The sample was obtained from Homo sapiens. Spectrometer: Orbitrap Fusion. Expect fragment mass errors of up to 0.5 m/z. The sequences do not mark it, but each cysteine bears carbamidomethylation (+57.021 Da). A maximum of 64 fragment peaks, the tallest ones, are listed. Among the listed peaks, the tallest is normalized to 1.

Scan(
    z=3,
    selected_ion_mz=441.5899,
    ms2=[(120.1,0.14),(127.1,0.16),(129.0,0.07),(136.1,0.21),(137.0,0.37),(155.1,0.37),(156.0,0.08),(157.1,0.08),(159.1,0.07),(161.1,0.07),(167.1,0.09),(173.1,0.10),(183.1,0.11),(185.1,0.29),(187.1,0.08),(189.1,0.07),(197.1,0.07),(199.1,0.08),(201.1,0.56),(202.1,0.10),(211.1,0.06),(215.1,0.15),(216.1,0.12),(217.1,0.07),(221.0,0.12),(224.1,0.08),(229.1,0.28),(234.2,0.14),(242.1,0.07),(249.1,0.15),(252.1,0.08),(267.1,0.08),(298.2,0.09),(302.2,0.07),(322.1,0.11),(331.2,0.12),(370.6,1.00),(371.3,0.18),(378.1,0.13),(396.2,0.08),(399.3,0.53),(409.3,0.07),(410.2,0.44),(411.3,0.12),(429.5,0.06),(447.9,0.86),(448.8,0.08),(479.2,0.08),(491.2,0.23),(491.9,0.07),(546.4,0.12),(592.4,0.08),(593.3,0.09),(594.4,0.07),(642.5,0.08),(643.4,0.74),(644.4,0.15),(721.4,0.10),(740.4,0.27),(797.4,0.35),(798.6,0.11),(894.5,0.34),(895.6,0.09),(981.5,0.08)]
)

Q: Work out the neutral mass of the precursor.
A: 1321.748 Da, found by subtracting 1.00728 from the m/z and multiplying the difference by 3.

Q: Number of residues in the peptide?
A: It has 13 residues.

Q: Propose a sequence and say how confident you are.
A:
1. VELSPGPPK[+8.0142]PAGR[+10.0083]: very strong, 99%

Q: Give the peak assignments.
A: 370.6 = y7²⁺, 447.9 = y9²⁺, 643.4 = y6, 201.1 = a2, 399.3 = y8²⁺, 410.2 = y4, 797.4 = y8, 894.5 = y9, 185.1 = y1, 229.1 = b2, 740.4 = y7, 491.2 = y10²⁺, 644.4 = y6 isotope, 215.1 = y6³⁺ or b4²⁺, 411.3 = y4 isotope, 546.4 = y5, 798.6 = y8 isotope, 322.1 = y6²⁺ or y10-H2O³⁺, 167.1 = y1-H2O, 895.6 = y9 isotope, 157.1 = y3²⁺, 981.5 = y10, 224.1 = y2-H2O, 242.1 = y2, 211.1 = b2-H2O

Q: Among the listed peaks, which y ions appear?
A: y1, y2, y3, y4, y5, y6, y7, y8, y9 and y10.

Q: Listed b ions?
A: b2.

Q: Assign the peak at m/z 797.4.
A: The signal at m/z 797.4 corresponds to y8, namely the last 8 residues (GPPKPAGR), charge 1+.

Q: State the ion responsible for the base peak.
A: m/z 370.6, ion y7²⁺, the last 7 residues (PPKPAGR), charge 2+.